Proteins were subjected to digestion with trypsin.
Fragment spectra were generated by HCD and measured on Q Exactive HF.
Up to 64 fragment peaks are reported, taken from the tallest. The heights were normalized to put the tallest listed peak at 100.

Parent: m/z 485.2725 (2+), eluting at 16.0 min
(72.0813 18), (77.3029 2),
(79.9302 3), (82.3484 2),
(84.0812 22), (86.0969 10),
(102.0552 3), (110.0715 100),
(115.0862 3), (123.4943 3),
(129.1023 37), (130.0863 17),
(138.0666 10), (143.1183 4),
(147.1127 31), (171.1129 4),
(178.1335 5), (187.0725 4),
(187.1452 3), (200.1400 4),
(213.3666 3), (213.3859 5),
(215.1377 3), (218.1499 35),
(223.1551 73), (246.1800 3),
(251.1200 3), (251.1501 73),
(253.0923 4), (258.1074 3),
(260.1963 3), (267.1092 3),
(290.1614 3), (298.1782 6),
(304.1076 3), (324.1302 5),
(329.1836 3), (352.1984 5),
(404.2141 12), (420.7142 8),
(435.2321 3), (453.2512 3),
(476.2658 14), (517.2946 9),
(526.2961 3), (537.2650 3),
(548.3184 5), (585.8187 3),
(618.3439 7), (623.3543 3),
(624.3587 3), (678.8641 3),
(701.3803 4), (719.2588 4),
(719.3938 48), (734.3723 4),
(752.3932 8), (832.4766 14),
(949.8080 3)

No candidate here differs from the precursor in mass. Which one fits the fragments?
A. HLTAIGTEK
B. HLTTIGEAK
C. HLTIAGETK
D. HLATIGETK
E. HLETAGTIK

Best fit: B

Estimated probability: 99%
Assignments:
110.0715	imm H
251.1501	b2
223.1551	a2
719.3938	y7
129.1023	y1-H2O
218.1499	y2
147.1127	y1
84.0812	imm K-NH3
130.0863	y1-NH3
832.4766	y8
476.2658	prec-H2O²⁺
404.2141	y4
86.0969	imm L/I
517.2946	y5
752.3932	b7
618.3439	y6
548.3184	b5-H2O
352.1984	b3
187.0725	internal-GE
200.1400	y2-H2O
143.1183	internal-IG-CO
171.1129	internal-IG
701.3803	y7-H2O
215.1377	internal-LT
102.0552	imm E
258.1074	internal-GEA
435.2321	b4-H2O
329.1836	y3-H2O
187.1452	internal-LT-CO
623.3543	b6